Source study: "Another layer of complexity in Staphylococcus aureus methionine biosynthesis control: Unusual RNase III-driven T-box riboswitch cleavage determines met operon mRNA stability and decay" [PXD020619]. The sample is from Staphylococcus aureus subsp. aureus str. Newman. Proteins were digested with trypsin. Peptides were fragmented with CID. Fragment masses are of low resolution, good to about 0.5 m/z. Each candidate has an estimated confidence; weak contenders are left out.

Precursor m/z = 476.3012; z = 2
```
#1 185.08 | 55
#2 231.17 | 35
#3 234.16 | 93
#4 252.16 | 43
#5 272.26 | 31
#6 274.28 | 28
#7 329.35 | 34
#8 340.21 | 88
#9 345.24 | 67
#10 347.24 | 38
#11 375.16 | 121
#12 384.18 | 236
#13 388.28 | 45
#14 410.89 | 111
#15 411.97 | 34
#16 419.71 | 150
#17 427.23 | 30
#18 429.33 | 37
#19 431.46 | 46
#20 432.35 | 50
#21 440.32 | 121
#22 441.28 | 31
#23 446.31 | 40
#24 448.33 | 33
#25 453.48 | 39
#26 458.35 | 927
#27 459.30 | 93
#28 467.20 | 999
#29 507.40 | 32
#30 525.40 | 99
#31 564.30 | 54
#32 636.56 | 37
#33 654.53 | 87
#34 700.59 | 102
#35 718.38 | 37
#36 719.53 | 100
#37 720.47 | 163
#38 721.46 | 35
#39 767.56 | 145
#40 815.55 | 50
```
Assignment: LALEHK[Label:13C(6)15N(2)]PK[Label:13C(6)15N(2)]
Chance of being right: 99%
Other contenders: none found
Error: -0.6 ppm; Explained intensity: 50%; Bonds covered: 6 of 7; Source protein: Serine hydroxymethyltransferase (glyA, A6QIV7); Position in protein: 158-165; Order not shown by the fragments: P7-K8
Assignments:
```
#1 185.08 | 55 (b(2))
#2 231.17 | 35 (n/a)
#3 234.16 | 93 (y(2)-H2O)
#4 252.16 | 43 (y(2))
#5 272.26 | 31 (n/a)
#6 274.28 | 28 (n/a)
#7 329.35 | 34 (n/a)
#8 340.21 | 88 (n/a)
#9 345.24 | 67 (n/a)
#10 347.24 | 38 (n/a)
#11 375.16 | 121 (n/a)
#12 384.18 | 236 (y(6)++)
#13 388.28 | 45 (y(3))
#14 410.89 | 111 (y(7)-H2O++)
#15 411.97 | 34 (n/a)
#16 419.71 | 150 (y(7)++)
#17 427.23 | 30 (b(4))
#18 429.33 | 37 (n/a)
#19 431.46 | 46 (n/a)
#20 432.35 | 50 (n/a)
#21 440.32 | 121 (n/a)
#22 441.28 | 31 (n/a)
#23 446.31 | 40 (n/a)
#24 448.33 | 33 (n/a)
#25 453.48 | 39 (n/a)
#26 458.35 | 927 (n/a)
#27 459.30 | 93 (n/a)
#28 467.20 | 999 (precursor-H2O++)
#29 507.40 | 32 (y(4)-H2O)
#30 525.40 | 99 (y(4))
#31 564.30 | 54 (b(5))
#32 636.56 | 37 (n/a)
#33 654.53 | 87 (y(5))
#34 700.59 | 102 (b(6))
#35 718.38 | 37 (n/a)
#36 719.53 | 100 (n/a)
#37 720.47 | 163 (n/a)
#38 721.46 | 35 (n/a)
#39 767.56 | 145 (y(6))
#40 815.55 | 50 (n/a)
```